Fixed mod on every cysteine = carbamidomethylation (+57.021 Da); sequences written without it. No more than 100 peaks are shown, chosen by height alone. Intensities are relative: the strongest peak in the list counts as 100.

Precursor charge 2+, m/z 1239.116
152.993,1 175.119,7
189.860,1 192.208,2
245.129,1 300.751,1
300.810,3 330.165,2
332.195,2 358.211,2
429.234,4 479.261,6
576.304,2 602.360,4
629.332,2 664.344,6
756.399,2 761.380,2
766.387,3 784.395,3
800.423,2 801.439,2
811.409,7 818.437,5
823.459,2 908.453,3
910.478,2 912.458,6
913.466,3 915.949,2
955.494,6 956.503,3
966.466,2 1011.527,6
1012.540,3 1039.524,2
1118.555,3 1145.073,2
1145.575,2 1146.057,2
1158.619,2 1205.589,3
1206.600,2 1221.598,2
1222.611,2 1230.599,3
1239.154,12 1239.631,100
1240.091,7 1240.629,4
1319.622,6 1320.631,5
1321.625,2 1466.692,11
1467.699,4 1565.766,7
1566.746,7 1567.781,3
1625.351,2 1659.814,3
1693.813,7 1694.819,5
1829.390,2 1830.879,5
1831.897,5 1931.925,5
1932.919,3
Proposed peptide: TSPFLTHQVFNSYHSETNLVR
Assignment confidence: 99%
Molecular formula: C111H165N31O34 | Bonds covered: 13 of 20 | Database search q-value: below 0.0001 | Measured neutral mass: 2476.217 Da
Peak annotations: y12 at 1466.692; y14 at 1693.813; y1 at 175.119; y13 at 1565.766; b8 at 912.458; b9 at 1011.527; y8 at 955.494; y11 at 1319.622; y11 isotope at 1320.631; y15 at 1830.879; y15 isotope at 1831.897; y14 isotope at 1694.819; y7 at 818.437; y16 at 1931.925; y12 isotope at 1467.699; y5 at 602.360; b7 at 784.395; y10 at 1205.589; parent-NH3 2+ at 1230.599; b7-H2O at 766.387; y8 isotope at 956.503; y16 isotope at 1932.919; b14 at 1659.814; y9 at 1118.555; b8 isotope at 913.466; y19 2+ at 1145.073; y15 2+ at 915.949; y11 2nd isotope at 1321.625; y10 isotope at 1206.600; y19 2+ isotope at 1145.575; b6-H2O at 629.332; y16 2+ at 966.466; a7 at 756.399; internal-PFL at 358.211; y7-H2O at 800.423; internal-PF at 245.129

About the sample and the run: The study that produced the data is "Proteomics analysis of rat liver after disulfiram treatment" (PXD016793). Source species: Rattus norvegicus. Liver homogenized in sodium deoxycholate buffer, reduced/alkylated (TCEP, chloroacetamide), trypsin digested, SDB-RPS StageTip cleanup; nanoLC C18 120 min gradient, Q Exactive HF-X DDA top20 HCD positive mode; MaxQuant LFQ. The sample: strain: Sprague-Dawley; material: liver; treatment: disulfiram; dose: 100 mg/kg body weight; medium: standard diet; time: 12 weeks. The protein sample was treated with trypsin for digestion. Method used for fragmentation: HCD.